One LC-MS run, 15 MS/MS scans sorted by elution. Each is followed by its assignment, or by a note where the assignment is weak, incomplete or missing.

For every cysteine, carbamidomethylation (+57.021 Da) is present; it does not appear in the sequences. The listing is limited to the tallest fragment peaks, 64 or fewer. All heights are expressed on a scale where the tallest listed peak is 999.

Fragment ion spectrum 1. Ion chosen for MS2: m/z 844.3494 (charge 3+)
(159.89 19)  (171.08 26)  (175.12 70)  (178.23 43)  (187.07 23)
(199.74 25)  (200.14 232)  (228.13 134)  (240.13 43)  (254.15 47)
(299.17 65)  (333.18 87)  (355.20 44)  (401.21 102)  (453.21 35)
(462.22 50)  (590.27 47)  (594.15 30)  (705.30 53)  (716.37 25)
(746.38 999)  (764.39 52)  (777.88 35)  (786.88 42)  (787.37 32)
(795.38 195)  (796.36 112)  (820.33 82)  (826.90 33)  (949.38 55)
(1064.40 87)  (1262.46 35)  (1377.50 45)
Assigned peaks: 200.14 [a2]; 228.13 [b2]; 1064.40 [y9]; 333.18 [y3]; 820.33 [y7]; 299.17 [b3]; 949.38 [y8]; 705.30 [y6]; 462.22 [y4]; 254.15 [b5-17^2+]; 590.27 [y5]; 1377.50 [y12-98]; 355.20 [int. PGVT]; 1262.46 [y11-98]
Peptide: NLAKPGVTSTSDS(+79.97)EDEDDQEGEK
Confidence: weak, 60%
Alternatives: NLAKPGVTSTS(+79.97)DSEDEDDQEGEK - very weak, 15%; NLAKPGVTS(+79.97)TSDSEDEDDQEGEK - very weak, 10%; NLAKPGVT(+79.97)STSDSEDEDDQEGEK - very weak, 10%

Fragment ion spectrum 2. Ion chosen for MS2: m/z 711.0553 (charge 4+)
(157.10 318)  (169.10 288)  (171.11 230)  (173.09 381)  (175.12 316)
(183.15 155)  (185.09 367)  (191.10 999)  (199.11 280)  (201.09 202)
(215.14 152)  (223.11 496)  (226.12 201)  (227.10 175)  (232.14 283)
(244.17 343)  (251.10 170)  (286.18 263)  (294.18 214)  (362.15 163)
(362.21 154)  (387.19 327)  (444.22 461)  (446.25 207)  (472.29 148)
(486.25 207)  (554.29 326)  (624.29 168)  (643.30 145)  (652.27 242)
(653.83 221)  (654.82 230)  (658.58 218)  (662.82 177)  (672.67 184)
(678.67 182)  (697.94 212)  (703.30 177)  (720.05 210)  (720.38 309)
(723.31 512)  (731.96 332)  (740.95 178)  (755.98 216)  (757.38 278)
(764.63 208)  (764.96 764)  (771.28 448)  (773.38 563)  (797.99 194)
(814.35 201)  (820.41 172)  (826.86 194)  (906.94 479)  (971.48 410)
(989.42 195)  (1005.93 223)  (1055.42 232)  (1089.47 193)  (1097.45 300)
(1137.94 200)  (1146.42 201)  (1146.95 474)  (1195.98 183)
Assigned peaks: 191.10 [y2]; 723.31 [b8]; 173.09 [y2-18]; 185.09 [b2]; 157.10 [a2]; 1097.45 [b22-98^2+]; 286.18 [y3-18]; 652.27 [b7]; 697.94 [b20^3+]; 764.63 [b22^3+]; 1146.42 [b22^2+]; 1137.94 [b22-17^2+]; 1195.98 [b23^2+]; 740.95 [b21^3+]; 703.30 [b15-98^2+]; 362.15 [b8^2+]; 362.21 [int. FLT]
Peptide: SPSGGEHAPS(+79.97)EDSGKDRDSDEAVFLTA
Confidence: weak, 45%
Alternatives: SPSGGEHAPSEDS(+79.97)GKDRDSDEAVFLTA - very weak, 35%; SPSGGEHAPSEDSGKDRDS(+79.97)DEAVFLTA - very weak, 10%

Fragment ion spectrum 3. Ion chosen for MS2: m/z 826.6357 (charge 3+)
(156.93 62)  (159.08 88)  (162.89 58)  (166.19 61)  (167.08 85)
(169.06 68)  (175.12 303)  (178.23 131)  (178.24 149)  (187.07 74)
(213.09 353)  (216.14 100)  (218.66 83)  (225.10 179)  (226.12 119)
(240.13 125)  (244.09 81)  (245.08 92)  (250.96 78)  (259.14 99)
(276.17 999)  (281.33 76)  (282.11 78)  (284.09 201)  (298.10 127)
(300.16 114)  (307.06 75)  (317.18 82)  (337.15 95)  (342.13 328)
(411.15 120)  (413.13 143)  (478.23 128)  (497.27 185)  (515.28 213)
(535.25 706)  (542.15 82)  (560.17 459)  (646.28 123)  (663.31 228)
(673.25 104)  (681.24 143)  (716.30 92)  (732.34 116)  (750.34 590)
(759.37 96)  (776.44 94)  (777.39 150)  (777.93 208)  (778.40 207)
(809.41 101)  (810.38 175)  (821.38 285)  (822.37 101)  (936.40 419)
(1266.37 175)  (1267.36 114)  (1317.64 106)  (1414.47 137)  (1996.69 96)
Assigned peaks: 276.17 [y2]; 535.25 [y5]; 750.34 [y7]; 936.40 [y9]; 213.09 [int. PD]; 342.13 [int. PDE]; 175.12 [y1]; 821.38 [y8]; 663.31 [y6]; 1266.37 [b10]; 478.23 [y4]; 298.10 [int. CH]; 646.28 [y6-17]; 411.15 [b4]; 259.14 [y2-17]; 245.08 [int. DE]; 159.08 [int. AS]; 187.07 [int. DA]
Peptide: (-17.03)-QSPDEFCHS(+79.97)DFEDASQGSDTR
Confidence: moderate, 75%
Alternatives: (-17.03)-QS(+79.97)PDEFCHSDFEDASQGSDTR - very weak, 20%

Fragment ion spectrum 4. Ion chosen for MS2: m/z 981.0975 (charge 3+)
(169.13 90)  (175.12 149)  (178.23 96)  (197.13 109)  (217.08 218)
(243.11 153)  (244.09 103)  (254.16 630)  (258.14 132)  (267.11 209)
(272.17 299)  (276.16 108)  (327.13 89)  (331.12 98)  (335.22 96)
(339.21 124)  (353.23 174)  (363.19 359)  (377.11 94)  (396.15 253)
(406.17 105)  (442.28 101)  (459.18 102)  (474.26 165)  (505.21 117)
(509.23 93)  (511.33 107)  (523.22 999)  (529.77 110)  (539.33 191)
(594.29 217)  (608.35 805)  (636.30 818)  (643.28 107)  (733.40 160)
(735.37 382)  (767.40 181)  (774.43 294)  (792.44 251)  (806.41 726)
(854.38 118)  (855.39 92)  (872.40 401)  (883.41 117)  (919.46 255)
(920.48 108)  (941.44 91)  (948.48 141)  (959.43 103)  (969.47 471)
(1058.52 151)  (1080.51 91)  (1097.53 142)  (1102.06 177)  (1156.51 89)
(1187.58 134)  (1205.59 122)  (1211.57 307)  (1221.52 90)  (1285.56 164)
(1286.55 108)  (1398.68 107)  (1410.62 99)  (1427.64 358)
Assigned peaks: 523.22 [y4]; 636.30 [y5]; 608.35 [b6-98]; 806.41 [y7]; 254.16 [b2]; 969.47 [y8]; 872.40 [b8-18]; 735.37 [y6]; 363.19 [y3]; 1427.64 [y12]; 1211.57 [y10]; 792.44 [b8-98]; 217.08 [int. SE]; 539.33 [b5]; 353.23 [b3]; 243.11 [int. NQ]; 1097.53 [y9]; 258.14 [y2-18]; 505.21 [y4-18]; 197.13 [int. PV]; 276.16 [y2]; 511.33 [a5]; 406.17 [int. NQY]; 244.09 [int. EN]; 959.43 [b9-98]; 459.18 [int. SENQ]; 1410.62 [y12-17]; 331.12 [int. SEN]; 335.22 [b3-18]; 377.11 [int. CSE]; 1080.51 [y9-17]; 169.13 [int. PV-28]
Peptide: RPVSVS(+79.97)PSS(+79.97)SQEISENQYAVICSEK
Confidence: weak, 50%
Alternatives: RPVSVS(+79.97)PSSS(+79.97)QEISENQYAVICSEK - very weak, 35%; RPVSVS(+79.97)PS(+79.97)SSQEISENQYAVICSEK - very weak, 15%

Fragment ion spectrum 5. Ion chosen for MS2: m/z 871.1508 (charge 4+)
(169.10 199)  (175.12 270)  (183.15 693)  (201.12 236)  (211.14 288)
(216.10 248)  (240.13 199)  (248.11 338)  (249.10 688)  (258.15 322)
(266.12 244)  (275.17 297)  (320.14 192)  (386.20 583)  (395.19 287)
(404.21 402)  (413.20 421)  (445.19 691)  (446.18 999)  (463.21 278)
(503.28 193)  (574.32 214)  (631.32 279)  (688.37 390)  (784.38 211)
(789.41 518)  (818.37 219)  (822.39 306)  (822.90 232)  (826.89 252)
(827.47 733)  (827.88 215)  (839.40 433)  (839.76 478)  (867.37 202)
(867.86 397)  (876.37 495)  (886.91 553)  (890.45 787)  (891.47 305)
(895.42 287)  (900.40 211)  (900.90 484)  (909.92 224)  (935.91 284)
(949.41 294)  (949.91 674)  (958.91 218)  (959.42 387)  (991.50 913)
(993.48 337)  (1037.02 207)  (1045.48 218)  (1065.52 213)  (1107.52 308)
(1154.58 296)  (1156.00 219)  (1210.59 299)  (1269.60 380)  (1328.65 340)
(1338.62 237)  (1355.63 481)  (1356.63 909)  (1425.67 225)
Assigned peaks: 991.50 [y9]; 1356.63 [y12]; 890.45 [y8]; 183.15 [int. PI-28]; 249.10 [b2-17]; 949.91 [b18-17^2+]; 386.20 [y3-18]; 789.41 [y7]; 876.37 [b17-17^2+]; 1355.63 [y25-17^2+]; 413.20 [int. PISD]; 404.21 [y3]; 688.37 [y6]; 1269.60 [y11]; 248.11 [b2-18]; 258.15 [y2-17]; 275.17 [y2]; 1154.58 [y10]; 949.41 [b18-18^2+]; 211.14 [int. PI]; 463.21 [b5-98]; 216.10 [int. TN]; 266.12 [b2]; 1338.62 [y12-18]; 201.12 [int. IS]; 1425.67 [b14-98]; 1156.00 [b22-17^2+]; 574.32 [y5]; 169.10 [int. PA]; 503.28 [y4]; 320.14 [b3-17]
Peptide: QHAGS(+79.97)PPTDMRPAPTSGFPISDYTTTNAVEQK
Confidence: moderate, 80%
Alternatives: other - very weak, 20%

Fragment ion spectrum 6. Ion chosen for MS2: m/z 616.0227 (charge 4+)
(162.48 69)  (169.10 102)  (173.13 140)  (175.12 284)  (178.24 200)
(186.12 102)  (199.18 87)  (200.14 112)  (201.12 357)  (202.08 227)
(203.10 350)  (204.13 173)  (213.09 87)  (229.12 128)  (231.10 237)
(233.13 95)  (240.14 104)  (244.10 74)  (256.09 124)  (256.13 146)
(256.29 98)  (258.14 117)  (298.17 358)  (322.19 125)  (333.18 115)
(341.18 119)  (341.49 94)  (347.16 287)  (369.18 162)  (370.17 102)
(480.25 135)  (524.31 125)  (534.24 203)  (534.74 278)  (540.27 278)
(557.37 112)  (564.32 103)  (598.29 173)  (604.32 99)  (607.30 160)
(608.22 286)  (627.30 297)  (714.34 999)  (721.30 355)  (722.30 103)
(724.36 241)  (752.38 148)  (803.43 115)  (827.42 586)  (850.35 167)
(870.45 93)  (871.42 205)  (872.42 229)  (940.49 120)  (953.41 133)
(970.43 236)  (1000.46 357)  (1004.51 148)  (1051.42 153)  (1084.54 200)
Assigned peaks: 714.34 [y6]; 827.42 [y7]; 721.30 [b7-98]; 627.30 [y5]; 608.22 [b6-98]; 175.12 [y1]; 540.27 [y4]; 1084.54 [y10]; 598.29 [y11-18^2+]; 850.35 [b8-98]; 607.30 [y11^2+]; 1051.42 [b10-98]; 953.41 [y17-17^2+]; 940.49 [y8]; 258.14 [int. GSI]
Peptide: RSS(+79.97)AGS(+79.97)LESNVEGSIISSPHMR
Confidence: very weak, 35%
Alternatives: RS(+79.97)SAGS(+79.97)LESNVEGSIISSPHMR - very weak, 35%; RS(+79.97)S(+79.97)AGSLESNVEGSIISSPHMR - very weak, 25%

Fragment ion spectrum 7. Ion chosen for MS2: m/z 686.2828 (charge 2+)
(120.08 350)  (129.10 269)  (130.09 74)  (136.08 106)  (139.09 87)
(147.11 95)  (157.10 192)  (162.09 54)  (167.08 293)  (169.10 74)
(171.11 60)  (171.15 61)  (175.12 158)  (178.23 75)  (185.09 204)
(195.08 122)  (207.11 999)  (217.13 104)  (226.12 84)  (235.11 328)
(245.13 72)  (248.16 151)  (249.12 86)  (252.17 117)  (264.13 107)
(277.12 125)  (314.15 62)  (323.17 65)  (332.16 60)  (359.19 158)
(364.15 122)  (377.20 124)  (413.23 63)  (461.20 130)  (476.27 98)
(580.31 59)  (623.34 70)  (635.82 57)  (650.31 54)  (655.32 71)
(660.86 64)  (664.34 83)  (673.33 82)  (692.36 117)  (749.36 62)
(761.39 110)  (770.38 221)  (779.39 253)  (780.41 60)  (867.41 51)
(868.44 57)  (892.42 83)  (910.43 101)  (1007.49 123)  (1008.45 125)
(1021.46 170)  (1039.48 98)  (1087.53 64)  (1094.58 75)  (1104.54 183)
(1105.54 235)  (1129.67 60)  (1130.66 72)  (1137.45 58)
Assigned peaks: 207.11 [a2]; 120.08 [Imm-F]; 235.11 [b2]; 129.10 [y1-18]; 779.39 [y7-98]; 359.19 [y3-18]; 248.16 [y2]; 377.20 [y3]; 364.15 [b3]; 692.36 [y6-98]; 910.43 [y8-98]; 476.27 [y4]; 1039.48 [y9-98]; 147.11 [y1]; 130.09 [y1-17]; 623.34 [y5]; 1137.45 [y9]
Peptide: SFEMSS(+79.97)FVETK
Confidence: moderate, 80%
Alternatives: SFEMS(+79.97)SFVETK - very weak, 15%

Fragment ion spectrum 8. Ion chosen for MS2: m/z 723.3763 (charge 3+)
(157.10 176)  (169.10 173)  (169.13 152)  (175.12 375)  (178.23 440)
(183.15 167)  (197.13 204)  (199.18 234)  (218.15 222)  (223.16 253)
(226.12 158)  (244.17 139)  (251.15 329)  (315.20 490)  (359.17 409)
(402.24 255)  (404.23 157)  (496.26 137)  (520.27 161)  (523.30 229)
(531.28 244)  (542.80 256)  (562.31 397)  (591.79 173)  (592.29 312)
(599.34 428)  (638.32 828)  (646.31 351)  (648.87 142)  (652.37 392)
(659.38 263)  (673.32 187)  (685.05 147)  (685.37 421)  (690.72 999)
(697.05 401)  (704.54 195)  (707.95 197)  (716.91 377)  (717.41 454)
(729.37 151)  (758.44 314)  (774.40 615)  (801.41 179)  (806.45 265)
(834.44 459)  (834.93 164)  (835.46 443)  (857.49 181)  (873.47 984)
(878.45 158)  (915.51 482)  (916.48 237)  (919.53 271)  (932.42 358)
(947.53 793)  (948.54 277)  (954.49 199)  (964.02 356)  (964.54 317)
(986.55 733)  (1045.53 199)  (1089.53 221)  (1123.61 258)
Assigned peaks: 690.72 [p-98^3+]; 873.47 [y8]; 638.32 [b6-98]; 947.53 [b9-98]; 986.55 [y9]; 774.40 [y7]; 315.20 [y3]; 834.44 [b8-98]; 717.41 [y13^2+ M+1]; 599.34 [b11-98^2+]; 359.17 [b3]; 562.31 [y10^2+]; 716.91 [y13^2+]; 932.42 [b8]; 646.31 [y6]; 251.15 [int. LH]; 659.38 [y12-18^2+]; 1123.61 [y10]; 542.80 [b10-98^2+]; 402.24 [y4]; 223.16 [int. LH-28]; 531.28 [y5]; 218.15 [y2]; 197.13 [int. PV]; 591.79 [b10^2+]; 169.10 [int. PA]; 169.13 [int. PV-28]; 648.87 [b12-98^2+]
Peptide: DSRPLS(+79.97)PVLHLVKDESPAK
Confidence: very strong, 98%
PTMs: phosphorylation on S6 | Theoretical neutral mass: 2167.1038 Da | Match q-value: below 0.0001 | Residues the ladder does not order: D1-R3, P4-S6, P7-V8, A18-K19

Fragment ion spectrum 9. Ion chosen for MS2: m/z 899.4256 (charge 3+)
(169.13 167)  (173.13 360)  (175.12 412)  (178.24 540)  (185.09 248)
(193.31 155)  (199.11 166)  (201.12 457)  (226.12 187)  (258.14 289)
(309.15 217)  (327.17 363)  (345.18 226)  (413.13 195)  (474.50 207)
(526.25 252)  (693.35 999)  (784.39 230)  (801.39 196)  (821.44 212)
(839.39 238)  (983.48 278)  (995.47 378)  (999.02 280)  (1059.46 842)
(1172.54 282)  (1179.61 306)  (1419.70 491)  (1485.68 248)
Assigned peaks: 693.35 [y6]; 1419.70 [y12]; 327.17 [b4-18]; 1179.61 [b12-98]; 258.14 [b3]; 983.48 [b10]; 345.18 [b4]; 821.44 [y7]
Peptide: SGISLGSPFHLT(+79.97)PDQEEKPFTSNK
Confidence: weak, 45%
Alternatives: SGISLGS(+79.97)PFHLTPDQEEKPFTSNK - weak, 40%; other - very weak, 15%

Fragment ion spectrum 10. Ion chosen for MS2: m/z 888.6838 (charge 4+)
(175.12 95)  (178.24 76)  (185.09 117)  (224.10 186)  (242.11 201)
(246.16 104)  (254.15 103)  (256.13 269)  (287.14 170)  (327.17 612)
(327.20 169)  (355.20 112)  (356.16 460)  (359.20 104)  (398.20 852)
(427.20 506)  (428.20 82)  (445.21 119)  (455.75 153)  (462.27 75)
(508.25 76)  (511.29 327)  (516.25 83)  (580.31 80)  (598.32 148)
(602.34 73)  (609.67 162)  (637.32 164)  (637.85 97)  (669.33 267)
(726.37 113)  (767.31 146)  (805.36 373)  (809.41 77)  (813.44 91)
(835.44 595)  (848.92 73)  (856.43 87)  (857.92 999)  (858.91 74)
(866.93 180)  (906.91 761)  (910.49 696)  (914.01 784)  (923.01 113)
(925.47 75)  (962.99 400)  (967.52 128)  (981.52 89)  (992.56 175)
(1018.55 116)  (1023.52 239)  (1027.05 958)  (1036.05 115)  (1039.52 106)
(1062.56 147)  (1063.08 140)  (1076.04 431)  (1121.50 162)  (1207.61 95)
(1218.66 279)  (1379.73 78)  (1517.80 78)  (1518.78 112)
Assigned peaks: 669.33 [y7-98]; 1023.52 [y11-98]; 1121.50 [y11]; 767.31 [y7]; 359.20 [y3]; 637.85 [b12^2+]; 175.12 [y1]; 1207.61 [b24-17^2+]; 1517.80 [b15-98]; 602.34 [b11^2+]
Peptide: RLNNLSPASHLASSS(+79.97)PPPGLPSGLPSGLPSGS(+79.97)PSR
Confidence: very weak, 15%
Alternatives: RLNNLS(+79.97)PASHLASSSPPPGLPSGLPSGLPSGS(+79.97)PSR - very weak, 15%; RLNNLSPASHLASSS(+79.97)PPPGLPSGLPSGLPS(+79.97)GSPSR - very weak, 5%; other - moderate, 65%

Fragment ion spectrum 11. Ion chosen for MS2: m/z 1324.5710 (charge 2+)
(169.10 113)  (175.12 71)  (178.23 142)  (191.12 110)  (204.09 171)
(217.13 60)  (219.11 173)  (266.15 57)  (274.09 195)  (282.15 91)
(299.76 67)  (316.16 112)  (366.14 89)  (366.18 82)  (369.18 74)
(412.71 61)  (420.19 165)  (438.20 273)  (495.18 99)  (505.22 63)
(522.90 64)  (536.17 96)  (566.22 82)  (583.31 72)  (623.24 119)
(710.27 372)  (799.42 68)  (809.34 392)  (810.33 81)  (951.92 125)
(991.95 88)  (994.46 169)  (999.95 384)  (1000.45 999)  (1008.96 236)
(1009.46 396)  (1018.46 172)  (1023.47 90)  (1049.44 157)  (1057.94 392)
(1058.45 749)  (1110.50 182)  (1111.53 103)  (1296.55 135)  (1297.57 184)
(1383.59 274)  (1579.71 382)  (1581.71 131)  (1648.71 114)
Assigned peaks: 1058.45 [y20^2+ M+1]; 1009.46 [y20-98^2+ M+1]; 1057.94 [y20^2+]; 809.34 [y7]; 1579.71 [y15]; 710.27 [y6]; 1383.59 [y13]; 1008.96 [y20-98^2+]; 1110.50 [y10]; 219.11 [b2]; 1049.44 [y20-17^2+]; 1296.55 [y12]; 623.24 [y5]; 1648.71 [y16-98]; 316.16 [int. FPA]; 191.12 [a2]; 495.18 [y3]; 536.17 [int. PPSSS(+79.97)]; 282.15 [int. PPS]; 1023.47 [y9]; 366.18 [b3]; 566.22 [y4]; 175.12 [y1]; 266.15 [int. PAP]
Peptide: AFFPAPPSSS(+79.97)PVSGESTIVSGACCR
Confidence: moderate, 70%
Alternatives: AFFPAPPS(+79.97)SSPVSGESTIVSGACCR - very weak, 10%; AFFPAPPSS(+79.97)SPVSGESTIVSGACCR - very weak, 5%

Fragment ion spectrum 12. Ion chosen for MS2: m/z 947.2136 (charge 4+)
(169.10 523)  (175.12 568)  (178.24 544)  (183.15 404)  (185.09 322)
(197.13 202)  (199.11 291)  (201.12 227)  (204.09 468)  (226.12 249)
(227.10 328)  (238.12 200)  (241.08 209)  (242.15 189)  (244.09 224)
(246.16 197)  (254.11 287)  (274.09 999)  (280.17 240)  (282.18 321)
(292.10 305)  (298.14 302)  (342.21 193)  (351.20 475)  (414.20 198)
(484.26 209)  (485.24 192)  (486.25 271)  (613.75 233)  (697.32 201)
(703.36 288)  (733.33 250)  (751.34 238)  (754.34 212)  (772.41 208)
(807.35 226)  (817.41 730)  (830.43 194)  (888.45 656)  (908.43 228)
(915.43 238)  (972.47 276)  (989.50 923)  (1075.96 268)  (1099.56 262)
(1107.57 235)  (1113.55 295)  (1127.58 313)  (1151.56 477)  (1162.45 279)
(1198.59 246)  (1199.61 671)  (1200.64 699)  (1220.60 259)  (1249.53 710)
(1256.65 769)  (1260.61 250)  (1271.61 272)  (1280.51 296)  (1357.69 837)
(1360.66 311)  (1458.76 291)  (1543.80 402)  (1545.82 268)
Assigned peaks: 989.50 [y9]; 1357.69 [y13]; 1256.65 [y12]; 817.41 [y7]; 1199.61 [y11]; 888.45 [y8]; 175.12 [y1]; 1543.80 [y15]; 185.09 [b2-18]; 282.18 [int. PAL]; 1280.51 [b13-18]; 703.36 [y6]; 972.47 [y9-17]; 486.25 [y9-18^2+]; 751.34 [b8-98]; 772.41 [y15^2+]; 414.20 [b5-18]; 246.16 [y2]; 342.21 [y3-17]
Peptide: TTAGTYSS(+79.97)PPPASYSTLQAPALSVTGPITANSEQIAR
Confidence: weak, 40%
Alternatives: TTAGTY(+79.97)SSPPPASYSTLQAPALSVTGPITANSEQIAR - very weak, 10%; TTAGTYS(+79.97)SPPPASYSTLQAPALSVTGPITANSEQIAR - very weak, 10%; TT(+79.97)AGTYSSPPPASYSTLQAPALSVTGPITANSEQIAR - very weak, 10%; other - very weak, 30%

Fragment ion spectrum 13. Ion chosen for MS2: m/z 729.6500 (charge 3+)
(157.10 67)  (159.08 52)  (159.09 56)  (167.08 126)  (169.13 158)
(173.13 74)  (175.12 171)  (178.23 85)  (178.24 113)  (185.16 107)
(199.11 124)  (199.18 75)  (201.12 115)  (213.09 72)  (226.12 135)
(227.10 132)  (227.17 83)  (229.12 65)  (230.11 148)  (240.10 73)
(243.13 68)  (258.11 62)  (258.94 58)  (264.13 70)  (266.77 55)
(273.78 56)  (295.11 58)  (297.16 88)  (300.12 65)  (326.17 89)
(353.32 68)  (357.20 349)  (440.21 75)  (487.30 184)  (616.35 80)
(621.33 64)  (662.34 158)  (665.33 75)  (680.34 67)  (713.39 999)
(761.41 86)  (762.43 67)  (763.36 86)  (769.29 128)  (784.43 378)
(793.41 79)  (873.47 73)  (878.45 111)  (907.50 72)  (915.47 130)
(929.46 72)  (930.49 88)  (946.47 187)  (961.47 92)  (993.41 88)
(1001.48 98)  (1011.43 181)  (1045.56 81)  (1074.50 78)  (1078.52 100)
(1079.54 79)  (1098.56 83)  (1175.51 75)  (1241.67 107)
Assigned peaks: 713.39 [y6]; 784.43 [y7]; 357.20 [y6^2+]; 487.30 [y4]; 1011.43 [b9-98]; 175.12 [y1]; 915.47 [y8]; 769.29 [b7-98]; 326.17 [int. PEV]; 616.35 [y5]
Peptide: AYS(+79.97)FCGTIEYMAPEVVNR
Confidence: weak, 50%
Alternatives: AYSFCGT(+79.97)IEYMAPEVVNR - very weak, 35%; other - very weak, 15%

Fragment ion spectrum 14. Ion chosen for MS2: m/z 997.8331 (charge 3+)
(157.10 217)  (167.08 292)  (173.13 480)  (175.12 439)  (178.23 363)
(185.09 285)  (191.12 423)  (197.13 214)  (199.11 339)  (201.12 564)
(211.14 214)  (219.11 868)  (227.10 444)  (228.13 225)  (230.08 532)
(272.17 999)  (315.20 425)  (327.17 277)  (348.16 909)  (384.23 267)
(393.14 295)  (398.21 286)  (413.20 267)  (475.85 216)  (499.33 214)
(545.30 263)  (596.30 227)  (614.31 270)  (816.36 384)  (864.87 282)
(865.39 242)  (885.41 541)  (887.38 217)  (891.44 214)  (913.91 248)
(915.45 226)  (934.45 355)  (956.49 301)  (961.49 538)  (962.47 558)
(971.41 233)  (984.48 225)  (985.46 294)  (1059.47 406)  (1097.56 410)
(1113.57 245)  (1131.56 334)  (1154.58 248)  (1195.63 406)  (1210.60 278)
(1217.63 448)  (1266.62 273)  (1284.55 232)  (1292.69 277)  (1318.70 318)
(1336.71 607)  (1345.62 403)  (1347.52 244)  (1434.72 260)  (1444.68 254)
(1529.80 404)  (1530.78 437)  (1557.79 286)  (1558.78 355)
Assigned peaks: 272.17 [y2]; 348.16 [b3]; 219.11 [b2]; 961.49 [b17-18^2+]; 1217.63 [b22-98^2+]; 175.12 [y1]; 191.12 [a2]; 1529.80 [a13]; 1557.79 [b13]; 1266.62 [b22^2+]
Peptide: FAELPEFRPEEVLPSPTLQS(+79.97)LATSPR
Confidence: very weak, 35%
Alternatives: FAELPEFRPEEVLPSPTLQSLATS(+79.97)PR - very weak, 30%; FAELPEFRPEEVLPSPT(+79.97)LQSLATSPR - very weak, 10%; FAELPEFRPEEVLPS(+79.97)PTLQSLATSPR - very weak, 10%; other - very weak, 15%

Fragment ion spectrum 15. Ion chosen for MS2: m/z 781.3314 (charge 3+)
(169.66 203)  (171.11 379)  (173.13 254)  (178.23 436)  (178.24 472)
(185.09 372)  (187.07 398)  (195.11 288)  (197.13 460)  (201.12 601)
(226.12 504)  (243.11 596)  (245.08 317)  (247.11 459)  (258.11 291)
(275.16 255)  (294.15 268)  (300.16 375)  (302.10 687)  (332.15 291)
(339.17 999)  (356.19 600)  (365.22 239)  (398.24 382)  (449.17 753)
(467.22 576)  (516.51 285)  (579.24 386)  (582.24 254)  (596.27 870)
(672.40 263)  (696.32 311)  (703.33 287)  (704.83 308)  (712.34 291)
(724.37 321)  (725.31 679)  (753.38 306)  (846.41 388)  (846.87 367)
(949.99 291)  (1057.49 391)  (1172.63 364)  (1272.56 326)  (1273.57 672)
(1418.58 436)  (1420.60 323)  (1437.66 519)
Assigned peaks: 339.17 [b3]; 596.27 [b5]; 449.17 [int. FGED]; 302.10 [int. GED]; 725.31 [b6]; 1273.57 [b11-98]; 356.19 [int. INQ]; 467.22 [b4]; 197.13 [a2]; 247.11 [y2]; 1057.49 [b9]; 579.24 [b5-17]
Peptide: (-17.03)-QINQEEFKGFS(+79.97)YFGEDLMP
Confidence: moderate, 75%
Alternatives: (-17.03)-QINQEEFKGFSY(+79.97)FGEDLMP - very weak, 15%

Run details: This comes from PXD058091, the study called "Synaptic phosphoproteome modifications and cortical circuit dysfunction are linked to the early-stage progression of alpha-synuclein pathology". Material from Mus musculus was analysed. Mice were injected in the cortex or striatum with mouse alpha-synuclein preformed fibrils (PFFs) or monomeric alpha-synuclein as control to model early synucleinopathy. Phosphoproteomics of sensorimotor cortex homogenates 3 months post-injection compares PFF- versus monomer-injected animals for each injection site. Experimental condition: strain: C57; material: sensorimotor cortex homogenate; treatment: alpha-synuclein preformed fibrils; time: 3 months post-injection; extract: phosphopeptide enrichment (PolyMAC). Digest: trypsin. Acquired on Orbitrap Fusion Lumos with HCD.